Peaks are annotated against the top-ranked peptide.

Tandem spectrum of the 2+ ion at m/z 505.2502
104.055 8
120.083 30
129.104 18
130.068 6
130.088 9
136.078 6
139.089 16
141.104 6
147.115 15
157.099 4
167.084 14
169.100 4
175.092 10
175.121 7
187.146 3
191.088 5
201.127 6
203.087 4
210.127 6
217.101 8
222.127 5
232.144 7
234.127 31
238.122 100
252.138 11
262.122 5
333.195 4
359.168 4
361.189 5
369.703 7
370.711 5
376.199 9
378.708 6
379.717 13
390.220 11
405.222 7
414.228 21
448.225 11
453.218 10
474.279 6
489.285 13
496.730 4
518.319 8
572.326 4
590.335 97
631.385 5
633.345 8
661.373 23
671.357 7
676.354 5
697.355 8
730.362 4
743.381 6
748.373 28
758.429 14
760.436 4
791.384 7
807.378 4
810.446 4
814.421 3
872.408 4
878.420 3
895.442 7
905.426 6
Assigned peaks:
- y1+, 147.12
- y2+, 333.20
- y3+, 390.22
- y4+, 518.32
- y5+, 633.35
- y6+, 748.37
- y7+, 895.44
- y7++, 448.23
- b2+, 262.12
- y1-H2O+, 129.10
- y1-NH3+, 130.09
- y6-H2O+, 730.36
- y7-NH3+, 878.42
- a2+, 234.13
- prec-NH3++, 496.73
- imm(F), 120.08
Best match: NFDDKGWK
Posterior probability: 0.99
Mods: none | Elemental formula: C46H64N12O14 | Error: +19.2 ppm | Cleavages seen: 7 of 7 | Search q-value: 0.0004 | Measured neutral mass: 1008.486 Da

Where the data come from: Digestion protease: trypsin. Measured on Q Exactive HF-X (HCD).